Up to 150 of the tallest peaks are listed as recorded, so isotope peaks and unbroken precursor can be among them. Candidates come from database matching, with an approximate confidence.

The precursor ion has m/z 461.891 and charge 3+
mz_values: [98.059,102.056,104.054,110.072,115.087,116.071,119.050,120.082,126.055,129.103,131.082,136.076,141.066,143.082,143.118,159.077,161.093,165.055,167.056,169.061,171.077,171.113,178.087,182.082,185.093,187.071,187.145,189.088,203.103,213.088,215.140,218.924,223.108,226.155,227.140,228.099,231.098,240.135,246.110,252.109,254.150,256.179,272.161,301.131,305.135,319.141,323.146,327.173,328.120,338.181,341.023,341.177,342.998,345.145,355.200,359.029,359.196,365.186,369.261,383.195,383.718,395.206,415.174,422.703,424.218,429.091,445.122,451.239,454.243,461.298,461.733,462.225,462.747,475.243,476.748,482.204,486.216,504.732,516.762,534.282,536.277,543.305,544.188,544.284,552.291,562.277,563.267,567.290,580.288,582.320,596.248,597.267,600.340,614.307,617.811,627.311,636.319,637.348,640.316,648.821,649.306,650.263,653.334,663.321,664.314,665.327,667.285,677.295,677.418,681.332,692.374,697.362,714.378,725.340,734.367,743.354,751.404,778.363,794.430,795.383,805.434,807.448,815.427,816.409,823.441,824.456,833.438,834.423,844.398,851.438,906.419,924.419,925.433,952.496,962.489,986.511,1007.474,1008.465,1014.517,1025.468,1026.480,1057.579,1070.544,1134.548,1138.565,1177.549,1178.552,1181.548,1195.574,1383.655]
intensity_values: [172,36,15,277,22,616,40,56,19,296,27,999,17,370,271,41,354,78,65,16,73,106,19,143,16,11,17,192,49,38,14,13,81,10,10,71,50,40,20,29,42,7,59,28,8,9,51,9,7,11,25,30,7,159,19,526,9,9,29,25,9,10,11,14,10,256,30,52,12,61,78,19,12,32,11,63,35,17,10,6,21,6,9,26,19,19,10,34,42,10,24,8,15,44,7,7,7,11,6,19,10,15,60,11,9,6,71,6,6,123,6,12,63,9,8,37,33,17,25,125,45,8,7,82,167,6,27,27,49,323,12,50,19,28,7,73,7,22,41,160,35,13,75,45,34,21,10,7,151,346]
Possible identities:
#1 STGLTEKANHYY (confident, 99%)
PTMs: none | Formula: C61H90N16O21 | Calculated mass: 1382.6466 Da | Share of listed intensity explained: 40% | Cleavages seen: 11 of 11 | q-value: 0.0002 | Protein's organism: Homo sapiens | Stretches of unproven order: none
Fragment assignments:
- Imm-Y, 136.076
- a_2, 161.093
- parent, 1383.655
- Imm-H, 110.072
- b_2, 189.088
- y_8, 1025.468
- y_2, 345.145
- y_10, 1195.574
- y_1, 182.082
- y_6, 795.383
- b_2-18, 171.077
- y_5, 667.285
- b_3-18, 228.099
- y_3, 482.204
- int(TGL), 272.161
- int(KANH), 451.239
- int(ANH), 323.146
- y_7, 924.419
- int(TGL-18), 254.150
- Imm-E, 102.056
- y_8 13C, 1026.480
- y_9, 1138.565
- b_4-18, 341.177
- y_4, 596.248
- y_10-18, 1177.549
- b_3, 246.110
- y_11^2, 648.821
- y_8-17^2, 504.732
- y_6-17, 778.363
- y_5-17, 650.263
- y_7-18, 906.419
- int(NHY), 415.174
- y_10-18 13C, 1178.552
- b_4, 359.196
- y_8-18, 1007.474

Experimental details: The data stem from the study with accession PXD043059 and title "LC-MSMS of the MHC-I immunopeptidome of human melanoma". Species of origin: Homo sapiens. The peptides under study were measured in the absence of a protease digestion step. Recorded on orbitrap.